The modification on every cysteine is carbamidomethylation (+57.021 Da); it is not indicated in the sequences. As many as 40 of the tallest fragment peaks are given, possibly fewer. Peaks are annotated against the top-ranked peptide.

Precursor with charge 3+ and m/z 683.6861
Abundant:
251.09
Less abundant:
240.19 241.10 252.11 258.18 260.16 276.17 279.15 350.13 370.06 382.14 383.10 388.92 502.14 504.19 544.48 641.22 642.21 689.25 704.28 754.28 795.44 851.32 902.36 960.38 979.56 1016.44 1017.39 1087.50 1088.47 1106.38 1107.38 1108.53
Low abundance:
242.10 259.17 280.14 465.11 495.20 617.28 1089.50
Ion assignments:
m/z 251.09: b5²⁺
m/z 258.18: b2-H2O
m/z 276.17: b2
m/z 388.92: b7²⁺
m/z 689.25: y6
m/z 960.38: y9 or b9
Possible sequences:
* M(ox)KPGAFQIAEGTITINEGR - fairly high
Formula: C88H145N25O29S | Monoisotopic mass: 2048.0361 Da | Bonds covered: 4 of 18 | Residues whose order the peaks leave open: M1-K2, P3-A5, F6-Q7, I8-I13, T14-R19

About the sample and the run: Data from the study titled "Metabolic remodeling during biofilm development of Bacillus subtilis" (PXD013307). The sample derives from Bacillus subtilis subsp. subtilis NCIB 3610 = ATCC 6051 = DSM 10. Sample details: strain: NCIB 3610; material: pellicle biofilm cells; time: 28 h. Proteolysis was carried out with trypsin. Tandem mass spectra were obtained by HCD. The fragment scans are low resolution (about ±0.5 m/z).